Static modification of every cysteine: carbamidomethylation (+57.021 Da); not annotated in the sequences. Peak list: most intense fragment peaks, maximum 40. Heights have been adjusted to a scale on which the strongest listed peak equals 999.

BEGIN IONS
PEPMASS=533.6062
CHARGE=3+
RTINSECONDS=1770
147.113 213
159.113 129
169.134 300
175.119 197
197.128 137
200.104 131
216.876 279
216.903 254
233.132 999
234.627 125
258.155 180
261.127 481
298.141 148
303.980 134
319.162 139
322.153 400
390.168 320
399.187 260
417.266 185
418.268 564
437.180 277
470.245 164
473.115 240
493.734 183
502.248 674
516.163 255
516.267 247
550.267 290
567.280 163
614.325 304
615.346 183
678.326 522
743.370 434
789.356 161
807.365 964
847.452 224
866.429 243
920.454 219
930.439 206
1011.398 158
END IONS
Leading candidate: PAETPAANSDQTVAVK
ID confidence: 75%
Peak assignments: y1 at 147.113; y3(2+) at 159.113; b3 at 298.141; b4 at 399.187; b6 at 567.280; y8 at 847.452

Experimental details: Organism of origin: Bos taurus. Tissue homogenised with beads, protein extracted and digested with the PreOmics iST kit; peptides in 3% acetonitrile/0.1% formic acid analysed by label-free nanoLC-MS/MS on an M-Class UPLC coupled to a Q Exactive HF-X; MaxQuant/Andromeda search. Recorded for this sample: material: hypothalamic arcuate nucleus. Proteolysis was carried out with trypsin. Fragmentation | HCD.